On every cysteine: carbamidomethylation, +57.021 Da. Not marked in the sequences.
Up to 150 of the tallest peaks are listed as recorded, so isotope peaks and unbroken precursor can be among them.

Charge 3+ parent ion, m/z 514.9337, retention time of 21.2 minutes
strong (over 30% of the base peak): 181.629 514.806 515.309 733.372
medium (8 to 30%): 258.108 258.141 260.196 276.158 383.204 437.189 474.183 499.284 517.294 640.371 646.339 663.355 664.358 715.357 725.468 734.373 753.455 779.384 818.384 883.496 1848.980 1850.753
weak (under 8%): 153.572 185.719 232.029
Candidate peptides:
#1 ILHQNGFSEQEIK, 99%
Modified residues: none; Chemical formula: C68H107N19O22; Explained intensity: 39%; Backbone bonds with an ion: 6 of 12; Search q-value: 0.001
Ion assignments: 258.108 EQ internal, 260.196 y2, 437.189 HQNG internal, 474.183 SEQE internal, 499.284 y4-H2O, 517.294 y4, 646.339 y5, 663.355 b6, 664.358 b6 isotope, 715.357 y12++, 733.372 y6, 734.373 y6 isotope

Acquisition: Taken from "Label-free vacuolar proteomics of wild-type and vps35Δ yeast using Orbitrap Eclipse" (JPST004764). The origin of the sample is Saccharomyces cerevisiae. Sample conditions: strain: BY4741; material: isolated vacuoles; genotype: vps35 deletion; time: stationary phase. Enzyme: trypsin. Fragmentation: HCD; instrument: Orbitrap Eclipse.